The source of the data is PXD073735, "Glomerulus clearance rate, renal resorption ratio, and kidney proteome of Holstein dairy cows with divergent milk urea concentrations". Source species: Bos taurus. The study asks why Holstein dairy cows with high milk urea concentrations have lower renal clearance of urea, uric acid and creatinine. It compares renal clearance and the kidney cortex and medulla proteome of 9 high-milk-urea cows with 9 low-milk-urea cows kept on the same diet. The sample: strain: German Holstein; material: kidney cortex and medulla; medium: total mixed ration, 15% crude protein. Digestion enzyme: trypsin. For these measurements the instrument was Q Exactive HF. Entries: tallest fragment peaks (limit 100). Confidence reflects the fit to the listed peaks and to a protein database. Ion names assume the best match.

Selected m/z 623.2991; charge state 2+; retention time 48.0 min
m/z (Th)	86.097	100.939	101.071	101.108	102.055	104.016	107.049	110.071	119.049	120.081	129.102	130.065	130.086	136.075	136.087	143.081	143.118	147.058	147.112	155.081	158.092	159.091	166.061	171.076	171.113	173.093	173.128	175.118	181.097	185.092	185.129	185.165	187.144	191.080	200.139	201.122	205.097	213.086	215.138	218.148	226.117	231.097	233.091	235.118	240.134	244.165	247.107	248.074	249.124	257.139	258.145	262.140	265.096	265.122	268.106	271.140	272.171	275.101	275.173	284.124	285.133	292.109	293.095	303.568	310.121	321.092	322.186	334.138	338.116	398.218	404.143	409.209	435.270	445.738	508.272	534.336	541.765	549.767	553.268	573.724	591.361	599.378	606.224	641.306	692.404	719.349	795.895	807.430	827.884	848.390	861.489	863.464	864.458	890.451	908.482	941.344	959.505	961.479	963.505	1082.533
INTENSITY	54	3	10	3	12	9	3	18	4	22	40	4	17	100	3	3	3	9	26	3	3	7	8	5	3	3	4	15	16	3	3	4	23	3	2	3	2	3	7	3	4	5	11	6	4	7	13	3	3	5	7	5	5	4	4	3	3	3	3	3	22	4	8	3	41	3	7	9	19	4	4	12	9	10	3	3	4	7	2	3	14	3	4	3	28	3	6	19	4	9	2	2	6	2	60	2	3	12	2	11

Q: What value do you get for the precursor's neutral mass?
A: 1244.584 Da = 2 × (m/z − 1.00728).

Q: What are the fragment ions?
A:
- y1 +R, 175.118
- y2 +F, 322.186
- y3 +L, 435.270
- y4 +V, 534.336
- y5 +G, 591.361
- y6 +T, 692.404
- y7 +D, 807.430
- y8 +T, 908.482
- y9 +C[Propionamide], 1082.533
- y9++, 541.765
- b2 +YC[Propionamide], 338.116
- y1-NH3, 158.092
- y8-H2O++, 445.738
- a2, 310.121
- TGV-H2O internal, 240.134
- TGV internal, 258.145
- imm. L/I, 86.097
- imm. F, 120.081
- imm. Y, 136.075

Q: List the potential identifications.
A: YC[Propionamide]TDTGVLFR 99%

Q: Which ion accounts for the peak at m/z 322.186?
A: m/z 322.186 is identified as y2, representing the last 2 residues (FR), charge 1+.

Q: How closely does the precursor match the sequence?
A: We calculate m/z 623.3003, so the error is -1.9 ppm.

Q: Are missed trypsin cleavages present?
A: It has none.